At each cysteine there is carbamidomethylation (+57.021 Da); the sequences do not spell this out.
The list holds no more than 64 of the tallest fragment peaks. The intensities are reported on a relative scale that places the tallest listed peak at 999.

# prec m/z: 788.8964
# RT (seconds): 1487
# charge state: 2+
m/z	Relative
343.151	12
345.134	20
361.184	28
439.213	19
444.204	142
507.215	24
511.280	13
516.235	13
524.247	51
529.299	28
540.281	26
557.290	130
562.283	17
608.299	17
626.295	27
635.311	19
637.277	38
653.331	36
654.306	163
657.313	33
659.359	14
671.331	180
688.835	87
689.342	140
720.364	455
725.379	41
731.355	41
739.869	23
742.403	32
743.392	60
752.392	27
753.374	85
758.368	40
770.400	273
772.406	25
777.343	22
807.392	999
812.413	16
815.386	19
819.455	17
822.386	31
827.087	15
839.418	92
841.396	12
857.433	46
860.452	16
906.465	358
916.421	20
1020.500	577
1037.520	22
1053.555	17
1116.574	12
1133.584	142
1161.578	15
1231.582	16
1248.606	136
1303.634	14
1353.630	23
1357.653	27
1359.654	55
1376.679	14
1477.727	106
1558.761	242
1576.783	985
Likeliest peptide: VTQDLNVSPVYDAR 99%
Backbone bonds with an ion: 10 of 13
Protein: 1,4-alpha-glucan-branching enzyme (PDIGIT_LOCUS4141, A0A9W4U7Z1)
Residues: 159-172
Protein's organism: Periconia digitata
Identified fragments: y3+ = 361.184 | y4+ = 524.247 | y6+ = 720.364 | y7+ = 807.392 | y8+ = 906.465 | y9+ = 1020.500 | y10+ = 1133.584 | y11+ = 1248.606 | y12+ = 1376.679 | y12++ = 688.835 | y13+ = 1477.727 | b4+ = 444.204 | b5+ = 557.290 | b6+ = 671.331 | b7+ = 770.400 | b8+ = 857.433 | b10+ = 1053.555 | y4-NH3+ = 507.215 | y10-NH3+ = 1116.574 | y11-NH3+ = 1231.582 | y12-NH3+ = 1359.654 | b6-H2O+ = 653.331 | b6-NH3+ = 654.306 | b7-H2O+ = 752.392 | b7-NH3+ = 753.374 | b8-H2O+ = 839.418 | a5+ = 529.299 | a7+ = 742.403 | precursor+ = 1576.783 | y12++ isotope = 689.342

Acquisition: The sample was taken from Periconia digitata. Recorded for this sample: strain: Y3 (CNCM I-4278); material: mycelium. Digest: trypsin. Measurements were performed with timsTOF Pro as the instrument.